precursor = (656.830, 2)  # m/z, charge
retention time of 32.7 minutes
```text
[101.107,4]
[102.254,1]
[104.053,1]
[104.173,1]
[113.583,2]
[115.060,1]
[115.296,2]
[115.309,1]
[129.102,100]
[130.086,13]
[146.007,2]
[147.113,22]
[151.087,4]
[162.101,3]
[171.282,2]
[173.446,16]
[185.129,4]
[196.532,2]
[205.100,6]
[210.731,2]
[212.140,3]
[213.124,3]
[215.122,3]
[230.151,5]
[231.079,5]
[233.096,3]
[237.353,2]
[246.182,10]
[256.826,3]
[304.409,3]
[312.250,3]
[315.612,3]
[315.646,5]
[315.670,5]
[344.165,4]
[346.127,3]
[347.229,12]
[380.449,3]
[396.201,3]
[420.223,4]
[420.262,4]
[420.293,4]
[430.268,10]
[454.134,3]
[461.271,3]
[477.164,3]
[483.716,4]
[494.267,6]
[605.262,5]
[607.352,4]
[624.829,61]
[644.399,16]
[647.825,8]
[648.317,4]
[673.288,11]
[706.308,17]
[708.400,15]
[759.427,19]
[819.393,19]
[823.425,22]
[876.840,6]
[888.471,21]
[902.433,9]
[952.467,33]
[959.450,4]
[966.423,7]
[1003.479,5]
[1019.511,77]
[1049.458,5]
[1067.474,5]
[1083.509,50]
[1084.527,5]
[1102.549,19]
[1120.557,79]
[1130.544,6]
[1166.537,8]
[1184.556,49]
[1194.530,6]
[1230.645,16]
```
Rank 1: KTMEDTLM[Oxidation]TVK
Conf.: 0.99
Other possibilities: none
Mods: oxidation on M8; Molecular formula: C54H97N13O20S2; Calculated mass: 1311.6414 Da; Matched intensity: 82%; Bonds covered: 10 of 10; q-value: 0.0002; Protein match: Arfaptin-2 (ARFIP2, P53365); Location: 216-226; Observed mass: 1311.645 Da; Residues the ladder does not order: none
Ions assigned: 147.113 -> y1 | 246.182 -> y2 | 347.229 -> y3 | 494.267 -> y4 | 607.352 -> y5 | 708.400 -> y6 | 823.425 -> y7 | 952.467 -> y8 | 1083.509 -> y9 | 1184.556 -> y10 | 230.151 -> b2 | 605.262 -> b5 | 706.308 -> b6 | 819.393 -> b7 | 966.423 -> b8 | 483.716 -> b8(2+) | 1067.474 -> b9 | 1166.537 -> b10 | 129.102 -> y1-18 | 130.086 -> y1-17 | 430.268 -> y4-64 | 644.399 -> y6-64 | 759.427 -> y7-64 | 888.471 -> y8-64 | 1019.511 -> y9-64 | 1120.557 -> y10-64 | 212.140 -> b2-18 | 213.124 -> b2-17 | 344.165 -> b3-17 | 902.433 -> b8-64 | 1003.479 -> b9-64 | 1049.458 -> b9-18 | 1102.549 -> b10-64 | 101.107 -> a1 | 624.829 -> precursor-64(2+) | 647.825 -> precursor-18(2+) | 648.317 -> precursor-17(2+) | 346.127 -> int. EDT | 477.164 -> int. TMED | 104.053 -> imm M

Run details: Source species: Homo sapiens. Sample preparation did not include digestion with a protease. Instrument for these spectra: Orbitrap Fusion.